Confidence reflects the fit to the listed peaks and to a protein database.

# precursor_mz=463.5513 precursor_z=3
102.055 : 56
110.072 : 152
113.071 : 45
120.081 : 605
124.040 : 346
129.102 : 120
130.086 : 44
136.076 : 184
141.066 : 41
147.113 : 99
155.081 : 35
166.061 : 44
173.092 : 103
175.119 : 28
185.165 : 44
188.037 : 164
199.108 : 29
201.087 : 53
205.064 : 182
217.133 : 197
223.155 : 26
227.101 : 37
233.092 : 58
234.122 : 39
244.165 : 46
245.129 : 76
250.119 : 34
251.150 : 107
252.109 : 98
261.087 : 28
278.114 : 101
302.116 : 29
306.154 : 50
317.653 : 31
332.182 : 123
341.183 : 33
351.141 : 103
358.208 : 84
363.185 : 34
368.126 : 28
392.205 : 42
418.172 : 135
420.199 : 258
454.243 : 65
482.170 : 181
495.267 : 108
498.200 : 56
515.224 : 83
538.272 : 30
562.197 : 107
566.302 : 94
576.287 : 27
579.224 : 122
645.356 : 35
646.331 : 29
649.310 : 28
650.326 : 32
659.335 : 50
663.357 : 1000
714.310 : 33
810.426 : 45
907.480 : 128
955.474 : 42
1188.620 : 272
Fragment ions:
mz,ion
147.11,y(1) +K
244.17,y(2) +P
358.21,y(3) +N
495.27,y(4) +H
566.30,y(5) +A
663.36,y(6) +P
332.18,y(6) 2+
810.43,y(7) +F
907.48,y(8) +P
454.24,y(8) 2+
205.06,b(2) +GM(ox)
368.13,b(3) +Y
482.17,b(4) +N
579.22,b(5) +P
129.10,y(1)-H2O
130.09,y(1)-NH3
341.18,y(3)-NH3
646.33,y(6)-NH3
141.07,b(2)-CH4SO
418.17,b(4)-CH4SO
515.22,b(5)-CH4SO
562.20,b(5)-NH3
217.13,int. PF-CO
245.13,int. PF
250.12,int. YN-CO
252.11,int. HN
278.11,int. YN
306.15,int. PAH
420.20,int. PAHN
110.07,Imm-H
120.08,Imm-F
136.08,Imm-Y
Best match: GM(ox)YNPFPAHNPK
Confidence in the match: 99%
Modified residues: oxidation on M2; Chemical formula: C63H89N17O17S; Intensity explained: 69%; Backbone bonds with an ion: 10 of 11; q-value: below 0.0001; Observed mass: 1387.632 Da

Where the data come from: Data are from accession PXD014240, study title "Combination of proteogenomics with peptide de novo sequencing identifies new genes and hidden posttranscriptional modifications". This sample is of Sordaria macrospora origin. Recorded for this sample: strain: R19027 (wild type); genotype: wild type; genome: PRJNA391581; material: mycelium; time: 7 days; medium: BMM liquid medium; method: trypsin digestion, pH 8. Cleaved with trypsin.